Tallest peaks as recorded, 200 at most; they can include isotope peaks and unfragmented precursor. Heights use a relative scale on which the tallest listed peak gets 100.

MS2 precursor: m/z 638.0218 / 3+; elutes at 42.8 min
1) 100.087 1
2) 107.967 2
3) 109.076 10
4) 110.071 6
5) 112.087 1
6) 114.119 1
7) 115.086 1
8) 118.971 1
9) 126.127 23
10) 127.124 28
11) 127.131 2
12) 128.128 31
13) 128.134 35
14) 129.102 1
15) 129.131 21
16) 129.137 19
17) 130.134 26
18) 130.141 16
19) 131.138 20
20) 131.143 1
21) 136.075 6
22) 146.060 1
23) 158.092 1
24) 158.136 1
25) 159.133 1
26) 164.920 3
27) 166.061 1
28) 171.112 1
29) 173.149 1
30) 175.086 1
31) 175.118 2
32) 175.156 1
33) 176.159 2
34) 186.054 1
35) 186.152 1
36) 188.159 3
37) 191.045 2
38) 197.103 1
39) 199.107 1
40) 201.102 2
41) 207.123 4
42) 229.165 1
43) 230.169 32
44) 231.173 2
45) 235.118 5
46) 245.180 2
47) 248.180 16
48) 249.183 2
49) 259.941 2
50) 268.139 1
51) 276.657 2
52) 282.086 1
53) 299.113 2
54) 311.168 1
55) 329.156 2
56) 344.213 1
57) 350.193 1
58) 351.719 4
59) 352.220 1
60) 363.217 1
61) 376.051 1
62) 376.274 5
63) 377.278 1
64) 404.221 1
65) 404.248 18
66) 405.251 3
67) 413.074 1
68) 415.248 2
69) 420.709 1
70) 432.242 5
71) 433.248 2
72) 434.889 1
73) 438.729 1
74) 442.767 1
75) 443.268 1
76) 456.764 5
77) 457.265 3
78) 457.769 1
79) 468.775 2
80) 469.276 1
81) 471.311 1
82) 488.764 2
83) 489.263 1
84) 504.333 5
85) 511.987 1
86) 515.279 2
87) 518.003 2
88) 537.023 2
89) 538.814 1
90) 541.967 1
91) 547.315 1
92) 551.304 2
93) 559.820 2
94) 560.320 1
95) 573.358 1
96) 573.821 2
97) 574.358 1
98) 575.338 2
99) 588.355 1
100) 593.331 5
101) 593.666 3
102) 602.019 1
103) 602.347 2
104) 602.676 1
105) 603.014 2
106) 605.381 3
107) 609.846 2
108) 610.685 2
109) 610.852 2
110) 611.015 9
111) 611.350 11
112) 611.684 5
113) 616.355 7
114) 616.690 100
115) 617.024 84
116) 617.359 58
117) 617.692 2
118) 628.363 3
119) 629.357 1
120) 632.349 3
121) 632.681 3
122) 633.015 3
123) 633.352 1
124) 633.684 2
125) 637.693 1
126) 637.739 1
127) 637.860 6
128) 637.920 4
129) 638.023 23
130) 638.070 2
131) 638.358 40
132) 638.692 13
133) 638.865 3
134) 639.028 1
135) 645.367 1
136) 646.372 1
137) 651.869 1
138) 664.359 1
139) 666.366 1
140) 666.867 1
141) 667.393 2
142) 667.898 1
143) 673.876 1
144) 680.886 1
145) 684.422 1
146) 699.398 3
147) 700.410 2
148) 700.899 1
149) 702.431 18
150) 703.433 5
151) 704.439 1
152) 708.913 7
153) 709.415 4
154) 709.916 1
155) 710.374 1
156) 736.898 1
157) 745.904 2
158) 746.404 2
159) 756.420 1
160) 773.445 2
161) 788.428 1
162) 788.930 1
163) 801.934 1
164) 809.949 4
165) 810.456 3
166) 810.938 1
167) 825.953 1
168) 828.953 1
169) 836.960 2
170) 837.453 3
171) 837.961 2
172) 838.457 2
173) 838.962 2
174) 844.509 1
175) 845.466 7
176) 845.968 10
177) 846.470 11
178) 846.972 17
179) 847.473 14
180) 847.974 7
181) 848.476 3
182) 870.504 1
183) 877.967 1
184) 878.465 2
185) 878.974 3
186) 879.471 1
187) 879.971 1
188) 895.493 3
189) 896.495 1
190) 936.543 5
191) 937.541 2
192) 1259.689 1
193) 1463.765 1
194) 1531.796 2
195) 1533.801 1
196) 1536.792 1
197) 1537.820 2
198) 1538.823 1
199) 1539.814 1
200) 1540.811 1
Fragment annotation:
ion	m/z
y1 +K[TMT6plex]	376.27
y2 +Q	504.33
y3 +T	605.38
y4 +P	702.43
y4++	351.72
y6 +PH	936.54
y6++	468.78
y8++ +GR	575.34
y9++ +A	610.85
y10++ +L	667.39
b1 +[TMT6plex]-W[Oxidation]	432.24
b6++	488.76
b11	1536.79
y3-NH3	588.36
y4-H2O	684.42
b2-CH4SO	515.28
b3-CH4SO	628.36
b4-CH4SO	699.40
b5-CH4SO	756.42
a1	404.25
a3	664.36
precursor-CH4SO+++	616.69
precursor-NH3+++	632.35
precursor+++	638.02
immonium H	110.07
immonium R-NH3	112.09
intact tag	230.17
reporter ion	126.13
reporter ion	127.12
reporter ion	127.13
reporter ion	128.13
reporter ion	128.13
reporter ion	129.13
reporter ion	129.14
reporter ion	130.13
reporter ion	130.14
reporter ion	131.14
reporter ion	131.14
intact tag isotope	231.17
y4++ isotope	352.22
y1 isotope	377.28
a1 isotope	405.25
b1 isotope	433.25
y6++ isotope	469.28
b6++ isotope	489.26
precursor-CH4SO+++ isotope	617.02
precursor-CH4SO+++ 2nd isotope	617.36
precursor-CH4SO+++ 3rd isotope	617.69
precursor-NH3+++ isotope	632.68
precursor-NH3+++ 2nd isotope	633.02
precursor-NH3+++ 3rd isotope	633.35
precursor+++ isotope	638.36
precursor+++ 2nd isotope	638.69
precursor+++ 3rd isotope	639.03
y10++ isotope	667.90
y4 isotope	703.43
y4 2nd isotope	704.44
y6 isotope	937.54
Peptide candidates:
#1 [TMT6plex]-W[Oxidation]M[Oxidation]LAGRPHPTQK[TMT6plex] | highly likely, 90%
Modified residues: a TMT 6/10/11-plex tag on the N-terminus, oxidation on W1, oxidation on M2 and a TMT 6/10/11-plex tag on K12
Molecular formula: C80[13C]8H140N22[15N]2O21S
Theoretical neutral mass: 1911.0555 Da
Mass error: -6.2 ppm
Measured neutral mass: 1911.044 Da
Order not fixed by the main ion series: G5-R6, P7-H8

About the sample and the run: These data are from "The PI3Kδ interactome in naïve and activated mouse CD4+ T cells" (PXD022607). The sample under study is from Mus musculus. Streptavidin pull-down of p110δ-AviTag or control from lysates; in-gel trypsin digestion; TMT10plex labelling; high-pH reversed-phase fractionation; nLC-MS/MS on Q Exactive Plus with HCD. Experimental condition: material: CD4+ T cell blasts; extract: streptavidin affinity purification; mixed: p110δ-AviTag vs control pull-down, unstimulated vs TCR-stimulated. Digest: trypsin. Run on Q Exactive Plus, fragmented with HCD.